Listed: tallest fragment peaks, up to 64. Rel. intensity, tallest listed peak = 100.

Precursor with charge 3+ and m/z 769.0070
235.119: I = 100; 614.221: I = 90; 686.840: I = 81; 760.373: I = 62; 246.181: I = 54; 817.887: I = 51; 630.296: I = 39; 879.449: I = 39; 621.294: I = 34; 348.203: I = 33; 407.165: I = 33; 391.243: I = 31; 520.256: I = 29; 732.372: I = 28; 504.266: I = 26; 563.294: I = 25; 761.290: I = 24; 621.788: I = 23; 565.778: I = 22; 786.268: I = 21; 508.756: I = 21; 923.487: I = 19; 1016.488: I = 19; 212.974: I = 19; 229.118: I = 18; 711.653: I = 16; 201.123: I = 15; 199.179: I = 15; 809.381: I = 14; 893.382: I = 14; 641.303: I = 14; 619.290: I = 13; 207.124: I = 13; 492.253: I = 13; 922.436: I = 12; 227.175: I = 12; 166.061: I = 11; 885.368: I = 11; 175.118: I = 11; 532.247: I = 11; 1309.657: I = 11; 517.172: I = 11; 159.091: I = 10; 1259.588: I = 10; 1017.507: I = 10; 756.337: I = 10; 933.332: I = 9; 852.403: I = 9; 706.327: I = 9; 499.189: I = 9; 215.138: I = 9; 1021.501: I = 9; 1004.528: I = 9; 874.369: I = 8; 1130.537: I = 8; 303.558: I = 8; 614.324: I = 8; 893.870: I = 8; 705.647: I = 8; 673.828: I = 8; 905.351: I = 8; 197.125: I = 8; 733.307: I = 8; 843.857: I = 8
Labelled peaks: 246.181 y2; 504.266 y4; 619.290 y5; 732.372 y6; 879.449 y7; 1016.488 y8; 508.756 y8 2+; 1130.537 y9; 565.778 y9 2+; 1259.588 y10; 630.296 y10 2+; 686.840 y11 2+; 760.373 y12 2+; 817.887 y13 2+; 893.382 y14 2+; 711.653 y17 3+; 407.165 b4; 520.256 b5; 786.268 b7; 933.332 b8; 843.857 b14 2+; 621.294 y10-H2O 2+; 621.788 y10-NH3 2+; 809.381 y13-NH3 2+; 492.253 a5; 201.123 internal-LD-CO; 207.124 internal-PH-CO; 229.118 internal-LD; 235.119 internal-PH; 348.203 internal-PHI; 517.172 internal-HIC[+47.9847]D; 614.221 internal-PHIC[+47.9847]D; 761.290 internal-PHIC[+47.9847]DF
Peptide: GDPHIC[+47.9847]DFLENHFLDEEVK, 90%
Elemental formula: C100H145N25O36S
Error: -0.6 ppm
Cleavages seen: 14 of 18
Neutral mass: 2303.999 Da
Order not fixed by the main ion series: G1-D2, P3-H4, V18-K19

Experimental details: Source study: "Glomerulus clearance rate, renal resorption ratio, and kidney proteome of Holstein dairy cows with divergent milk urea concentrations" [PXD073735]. Species of origin: Bos taurus. The sample: strain: German Holstein; material: kidney cortex and medulla; medium: total mixed ration, 15% crude protein. enzyme=trypsin. Instrument = Q Exactive HF.